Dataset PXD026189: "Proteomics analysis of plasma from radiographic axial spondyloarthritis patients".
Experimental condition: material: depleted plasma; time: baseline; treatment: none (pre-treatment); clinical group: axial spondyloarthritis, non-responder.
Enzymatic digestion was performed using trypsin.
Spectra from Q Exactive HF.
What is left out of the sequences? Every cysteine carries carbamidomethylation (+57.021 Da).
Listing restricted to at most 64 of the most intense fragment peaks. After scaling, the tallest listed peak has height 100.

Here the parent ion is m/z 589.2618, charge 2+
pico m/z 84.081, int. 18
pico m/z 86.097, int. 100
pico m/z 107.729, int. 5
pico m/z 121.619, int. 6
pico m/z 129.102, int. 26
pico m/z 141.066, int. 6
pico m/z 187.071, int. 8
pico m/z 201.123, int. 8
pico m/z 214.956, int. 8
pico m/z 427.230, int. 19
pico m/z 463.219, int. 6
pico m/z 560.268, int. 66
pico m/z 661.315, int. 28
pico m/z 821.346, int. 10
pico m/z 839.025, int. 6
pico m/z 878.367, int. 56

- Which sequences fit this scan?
  ADIGCTPGSGKD
Estimated confidence: confident

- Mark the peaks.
  - 86.097: imm(L/I)
- 560.268: y6
- 878.367: y9
- 661.315: y7
- 427.230: int PGSGK
- 84.081: imm(K-NH3)
- 821.346: y8
- 187.071: b2
- 463.219: y5

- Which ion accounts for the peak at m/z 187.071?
  m/z 187.071 is labelled b2, which refers to the first 2 residues (AD), charge 1+.

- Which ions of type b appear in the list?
  b2.

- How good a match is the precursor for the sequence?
  theoretical_mz=589.2613; error=+0.8 ppm.

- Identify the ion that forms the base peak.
  The peak at m/z 86.097 is imm(L/I): the immonium ion of leucine or isoleucine.